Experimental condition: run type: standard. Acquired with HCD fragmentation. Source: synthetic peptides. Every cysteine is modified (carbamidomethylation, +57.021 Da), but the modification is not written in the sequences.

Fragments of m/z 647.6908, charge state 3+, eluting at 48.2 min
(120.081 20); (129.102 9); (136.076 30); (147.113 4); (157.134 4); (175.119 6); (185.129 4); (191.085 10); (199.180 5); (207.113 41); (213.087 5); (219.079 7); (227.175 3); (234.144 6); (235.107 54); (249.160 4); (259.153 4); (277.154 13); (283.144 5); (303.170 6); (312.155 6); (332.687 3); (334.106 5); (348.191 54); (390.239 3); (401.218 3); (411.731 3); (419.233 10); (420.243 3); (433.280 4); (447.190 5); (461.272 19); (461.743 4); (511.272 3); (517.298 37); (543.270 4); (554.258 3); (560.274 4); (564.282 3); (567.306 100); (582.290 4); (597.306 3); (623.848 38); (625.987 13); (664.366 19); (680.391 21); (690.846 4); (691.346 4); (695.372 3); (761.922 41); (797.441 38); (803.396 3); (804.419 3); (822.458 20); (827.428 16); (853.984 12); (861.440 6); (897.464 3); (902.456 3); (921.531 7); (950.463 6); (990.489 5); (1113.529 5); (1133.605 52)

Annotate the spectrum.
175.119 is y1, 597.306 is y5, 822.458 is y7, 411.731 is y7++, 921.531 is y8, 1133.605 is y10, 567.306 is y10++, 623.848 is y11++, 680.391 is y12++, 761.922 is y13++, 797.441 is y14++, 853.984 is y15++, 235.107 is b2, 348.191 is b3, 419.233 is b4, 582.290 is b5, 695.372 is b6, 401.218 is b4-H2O, 564.282 is b5-H2O, 664.366 is b12-NH3++, 207.113 is a2, 157.134 is int(IA-CO), 185.129 is int(IA), 199.180 is int(LI-CO), 213.087 is int(PD), 227.175 is int(LI), 249.160 is int(YL-CO), 277.154 is int(YL), 312.155 is int(PDV), 390.239 is int(YLI), 461.272 is int(IAYL), 120.081 is imm. F, 136.076 is imm. Y

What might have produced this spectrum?
SFIAYLIPDVPKGLHDR
Reliability: very high, 99%